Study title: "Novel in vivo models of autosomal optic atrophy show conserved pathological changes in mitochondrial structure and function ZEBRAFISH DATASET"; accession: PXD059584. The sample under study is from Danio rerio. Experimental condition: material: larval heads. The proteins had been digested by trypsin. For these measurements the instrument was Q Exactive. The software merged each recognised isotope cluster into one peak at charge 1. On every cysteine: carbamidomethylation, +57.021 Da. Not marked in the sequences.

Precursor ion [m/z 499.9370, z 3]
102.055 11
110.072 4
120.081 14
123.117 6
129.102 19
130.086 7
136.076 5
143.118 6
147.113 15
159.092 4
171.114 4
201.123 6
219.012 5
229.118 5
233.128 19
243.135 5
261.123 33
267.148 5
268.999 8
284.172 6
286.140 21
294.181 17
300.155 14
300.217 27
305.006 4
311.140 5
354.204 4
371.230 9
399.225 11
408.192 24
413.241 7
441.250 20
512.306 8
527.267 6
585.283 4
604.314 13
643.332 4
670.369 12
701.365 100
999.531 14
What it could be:
* VADLLEGVPYFFK (0.99)
PTMs: none; Error: -1.6 ppm; Intensity explained: 78%; Bond coverage: 9 of 12; Source protein: Titin isoform X1 (ttn.1, A0AC58GHJ4); Protein positions: 22851-22863
Matched peaks:
147.11  y1+ +K
294.18  y2+ +F
441.25  y3+ +F
604.31  y4+ +Y
701.37  y5+ +P
171.11  b2+ +VA
286.14  b3+ +D
399.23  b4+ +L
512.31  b5+ +L
129.10  y1-H2O+
130.09  y1-NH3+
143.12  a2+
371.23  a4+
201.12  int(DL-CO)
229.12  int(DL)
233.13  int(PY-CO)
243.14  int(LE)
261.12  int(PY)
300.16  int(ADL)
311.14  int(YF)
408.19  int(PYF)
413.24  int(ADLL)
102.06  imm(E)
120.08  imm(F)
136.08  imm(Y)